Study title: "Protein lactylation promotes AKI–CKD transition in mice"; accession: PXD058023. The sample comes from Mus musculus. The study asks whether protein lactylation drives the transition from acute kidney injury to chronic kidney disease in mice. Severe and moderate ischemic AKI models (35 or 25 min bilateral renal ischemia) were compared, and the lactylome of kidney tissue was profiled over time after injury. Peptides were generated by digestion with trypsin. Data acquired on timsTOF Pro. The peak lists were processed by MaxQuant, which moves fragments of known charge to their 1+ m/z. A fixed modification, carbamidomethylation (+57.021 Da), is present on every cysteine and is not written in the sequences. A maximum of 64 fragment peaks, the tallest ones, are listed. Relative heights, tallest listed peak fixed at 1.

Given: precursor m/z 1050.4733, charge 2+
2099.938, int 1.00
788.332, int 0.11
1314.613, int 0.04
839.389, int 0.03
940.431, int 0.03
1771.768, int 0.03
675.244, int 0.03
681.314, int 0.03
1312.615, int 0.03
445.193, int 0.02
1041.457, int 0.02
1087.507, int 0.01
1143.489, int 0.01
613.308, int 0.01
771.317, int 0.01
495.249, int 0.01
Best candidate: DK[hydroxyisobutyryl]DDDLPQFTSAGESFNK - uncertain
Neutral mass: 2098.932 Da
Fragment ions: 445.193 = b(3), 495.249 = y(4), 675.244 = b(5), 681.314 = y(6), 771.317 = b(6)-NH3, 788.332 = b(6), 839.389 = y(8), 940.431 = y(9), 1041.457 = precursor-H2O++, 1087.507 = y(10), 1143.489 = b(9)-NH3, 1312.615 = y(12), 2099.938 = precursor